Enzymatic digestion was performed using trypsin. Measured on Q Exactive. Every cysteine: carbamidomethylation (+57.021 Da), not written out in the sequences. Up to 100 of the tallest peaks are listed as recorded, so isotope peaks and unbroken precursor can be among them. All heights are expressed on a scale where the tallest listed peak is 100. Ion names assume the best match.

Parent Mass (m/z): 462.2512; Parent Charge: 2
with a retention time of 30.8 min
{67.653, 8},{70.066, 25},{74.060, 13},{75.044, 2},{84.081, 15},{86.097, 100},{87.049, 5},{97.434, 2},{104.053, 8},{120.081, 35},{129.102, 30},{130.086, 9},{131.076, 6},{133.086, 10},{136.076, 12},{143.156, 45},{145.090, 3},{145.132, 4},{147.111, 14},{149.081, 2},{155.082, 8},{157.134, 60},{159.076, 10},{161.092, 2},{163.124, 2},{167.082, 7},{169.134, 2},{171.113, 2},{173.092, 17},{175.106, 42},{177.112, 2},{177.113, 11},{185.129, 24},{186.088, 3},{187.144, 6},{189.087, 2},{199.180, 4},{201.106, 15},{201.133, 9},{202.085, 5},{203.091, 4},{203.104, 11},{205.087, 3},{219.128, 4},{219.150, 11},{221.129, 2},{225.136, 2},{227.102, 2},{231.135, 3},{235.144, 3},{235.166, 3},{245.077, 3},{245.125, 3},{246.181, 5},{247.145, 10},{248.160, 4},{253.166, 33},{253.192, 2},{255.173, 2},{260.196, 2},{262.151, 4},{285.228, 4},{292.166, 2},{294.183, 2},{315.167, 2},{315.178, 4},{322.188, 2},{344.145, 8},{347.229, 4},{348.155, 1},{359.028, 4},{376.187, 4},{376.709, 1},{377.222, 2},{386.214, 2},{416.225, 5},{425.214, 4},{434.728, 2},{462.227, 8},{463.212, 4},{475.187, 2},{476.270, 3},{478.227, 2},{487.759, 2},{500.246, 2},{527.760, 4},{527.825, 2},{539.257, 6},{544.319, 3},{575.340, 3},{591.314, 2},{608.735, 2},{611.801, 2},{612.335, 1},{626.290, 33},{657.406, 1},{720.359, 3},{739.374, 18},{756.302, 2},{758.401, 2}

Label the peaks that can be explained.
y2 262.151
y3 425.214
y4 539.257
y5 626.290
y6 739.374
b2 185.129
y2-NH3 245.125
a2 157.134
int(LSN) 315.167
int(LSNY) 478.227
immonium L/I 86.097
immonium Y 136.076

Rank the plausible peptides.
ALLSNYSR
Chance of being right: 98%